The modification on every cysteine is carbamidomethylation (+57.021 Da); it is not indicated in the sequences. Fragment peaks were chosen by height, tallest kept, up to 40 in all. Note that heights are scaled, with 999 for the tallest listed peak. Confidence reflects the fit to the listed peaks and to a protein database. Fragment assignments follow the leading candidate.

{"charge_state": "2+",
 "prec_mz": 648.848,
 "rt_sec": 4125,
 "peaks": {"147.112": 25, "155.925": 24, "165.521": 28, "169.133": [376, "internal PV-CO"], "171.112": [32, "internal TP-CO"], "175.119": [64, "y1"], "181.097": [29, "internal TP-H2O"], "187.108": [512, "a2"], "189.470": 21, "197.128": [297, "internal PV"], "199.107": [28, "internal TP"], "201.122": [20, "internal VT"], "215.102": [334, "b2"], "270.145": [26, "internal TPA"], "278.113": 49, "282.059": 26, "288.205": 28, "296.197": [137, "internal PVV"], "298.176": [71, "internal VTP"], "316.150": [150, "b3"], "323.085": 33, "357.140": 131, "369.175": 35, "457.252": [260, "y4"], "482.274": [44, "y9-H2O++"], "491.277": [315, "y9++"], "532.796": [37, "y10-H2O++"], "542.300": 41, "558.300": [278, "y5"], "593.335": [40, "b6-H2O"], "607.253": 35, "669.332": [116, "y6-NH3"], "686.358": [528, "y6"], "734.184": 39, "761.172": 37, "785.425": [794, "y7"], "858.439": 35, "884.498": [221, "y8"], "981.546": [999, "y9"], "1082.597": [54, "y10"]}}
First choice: DVTPVVQTPANR, very strong, 99%
Modifications: none
Elemental formula: C55H93N17O19
Protein: Uncharacterized protein (B9G79_03775, A0A1Z3N5J8)
Protein's organism: Bdellovibrio bacteriovorus
Precursor neutral mass: 1295.681 Da
Order taken from the database: D1-V2, P9-N11

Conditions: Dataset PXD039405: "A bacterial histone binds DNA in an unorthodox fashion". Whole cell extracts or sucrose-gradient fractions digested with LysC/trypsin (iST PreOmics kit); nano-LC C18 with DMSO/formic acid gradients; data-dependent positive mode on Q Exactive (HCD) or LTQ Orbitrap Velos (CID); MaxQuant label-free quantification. Recorded for this sample: organism: Bdellovibrio bacteriovorus; material: cells; extract: whole cell extract; method: Q Exactive, HCD, 120 min gradient. The proteins were cleaved with trypsin. Fragmentation was carried out by HCD.